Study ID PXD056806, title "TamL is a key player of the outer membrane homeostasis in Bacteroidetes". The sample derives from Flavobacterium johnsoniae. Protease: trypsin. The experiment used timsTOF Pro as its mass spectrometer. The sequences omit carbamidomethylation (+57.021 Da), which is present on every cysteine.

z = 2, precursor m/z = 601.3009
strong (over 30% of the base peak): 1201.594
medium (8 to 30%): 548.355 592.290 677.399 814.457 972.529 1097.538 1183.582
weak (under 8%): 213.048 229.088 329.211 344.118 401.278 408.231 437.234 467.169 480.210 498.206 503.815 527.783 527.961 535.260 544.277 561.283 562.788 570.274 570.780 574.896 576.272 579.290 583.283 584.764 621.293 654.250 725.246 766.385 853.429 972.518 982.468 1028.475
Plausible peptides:
  NDGTHEFILR | 99%
Cleavages seen: 5 of 9
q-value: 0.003
Observed mass: 1200.587 Da
Termini: one end was not made by the enzyme
Order not shown by the fragments: G3-T4, F7-R10
Peak assignments: 548.355 -> y4+, 677.399 -> y5+, 814.457 -> y6+, 972.529 -> y8+, 544.277 -> y9++, 654.250 -> b6+, 213.048 -> b2-NH3+, 592.290 -> parent-H2O++, 1201.594 -> parent+